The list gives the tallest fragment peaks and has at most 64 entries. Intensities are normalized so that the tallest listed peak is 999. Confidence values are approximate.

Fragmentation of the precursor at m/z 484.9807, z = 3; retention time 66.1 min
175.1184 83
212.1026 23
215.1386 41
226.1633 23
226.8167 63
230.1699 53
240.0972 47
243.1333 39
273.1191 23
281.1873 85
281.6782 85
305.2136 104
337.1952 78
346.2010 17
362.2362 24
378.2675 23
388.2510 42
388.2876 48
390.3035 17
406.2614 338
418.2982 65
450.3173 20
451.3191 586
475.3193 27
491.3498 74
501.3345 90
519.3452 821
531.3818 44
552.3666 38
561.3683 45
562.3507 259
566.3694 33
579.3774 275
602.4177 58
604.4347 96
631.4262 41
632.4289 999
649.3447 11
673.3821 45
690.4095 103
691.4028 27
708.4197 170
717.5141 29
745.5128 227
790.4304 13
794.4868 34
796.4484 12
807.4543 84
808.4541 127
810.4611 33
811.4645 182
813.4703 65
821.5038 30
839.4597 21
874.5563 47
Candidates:
#1 (tmtpro)-TILLEQK(tmtpro) - 0.99
PTMs: a TMTpro tag on the N-terminus and a TMTpro tag on K7; Chemical formula: C54[13C]14H119N11[15N]4O18; Precursor mass error: -0.4 ppm; Intensity explained: 74%; Bonds covered: 6 of 6; Protein's organism: Bdellovibrio bacteriovorus; Residues the ladder does not order: none
Labelled peaks: int. LE-CO at 215.14; y1(2+) at 226.16; int. LE at 243.13; y2-NH3(2+) at 281.68; cleaved tag at 305.21; y3-NH3(2+) at 346.20; a1 at 378.27; b1 at 406.26; y1 at 451.32; a2 at 491.35; b2-H2O at 501.33; b2 at 519.35; y2-H2O at 561.37; y2-NH3 at 562.35; y2 at 579.38; a3 at 604.43; b3 at 632.43; y3-H2O at 690.41; y3 at 708.42; a4 at 717.51; b4 at 745.51; y4 at 821.50; b5 at 874.56

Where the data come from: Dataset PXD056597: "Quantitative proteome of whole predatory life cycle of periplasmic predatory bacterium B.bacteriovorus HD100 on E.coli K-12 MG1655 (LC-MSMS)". Sample species: Bdellovibrio bacteriovorus HD100. Experimental condition: strain: HD100 and K-12 MG1655; material: cell pellet; genotype: wild type; medium: Ca/HEPES buffer. The protease used was trypsin. Instrument of acquisition: Orbitrap Fusion Lumos.